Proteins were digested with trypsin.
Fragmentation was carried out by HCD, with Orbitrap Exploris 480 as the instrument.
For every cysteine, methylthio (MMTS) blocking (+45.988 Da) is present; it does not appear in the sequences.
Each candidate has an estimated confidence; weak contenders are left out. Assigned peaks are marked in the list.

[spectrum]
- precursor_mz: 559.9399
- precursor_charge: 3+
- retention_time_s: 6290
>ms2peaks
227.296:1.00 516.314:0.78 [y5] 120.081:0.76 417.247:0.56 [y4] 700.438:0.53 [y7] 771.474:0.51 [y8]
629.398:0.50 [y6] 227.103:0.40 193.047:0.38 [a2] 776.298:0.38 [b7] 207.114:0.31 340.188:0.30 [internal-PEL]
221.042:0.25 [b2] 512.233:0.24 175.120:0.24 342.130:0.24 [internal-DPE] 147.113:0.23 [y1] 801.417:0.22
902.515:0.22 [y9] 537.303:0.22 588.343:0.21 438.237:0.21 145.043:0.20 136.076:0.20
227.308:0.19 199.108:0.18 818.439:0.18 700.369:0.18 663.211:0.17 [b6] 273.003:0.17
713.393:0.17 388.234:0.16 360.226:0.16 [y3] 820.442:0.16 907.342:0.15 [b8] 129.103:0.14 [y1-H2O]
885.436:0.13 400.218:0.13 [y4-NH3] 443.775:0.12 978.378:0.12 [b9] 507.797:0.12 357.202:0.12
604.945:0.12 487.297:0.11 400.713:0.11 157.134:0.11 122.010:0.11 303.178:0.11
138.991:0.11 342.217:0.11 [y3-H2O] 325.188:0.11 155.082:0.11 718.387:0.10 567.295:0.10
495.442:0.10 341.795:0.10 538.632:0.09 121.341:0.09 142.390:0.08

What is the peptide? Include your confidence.
  ACTDPELMAALVGNVK	firm

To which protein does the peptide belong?
(thale cress) hypothetical protein (AT9943_LOCUS21765, A0A7G2FJE9), residues 1029 to 1044; the same sequence is also encoded elsewhere (other genes: 4).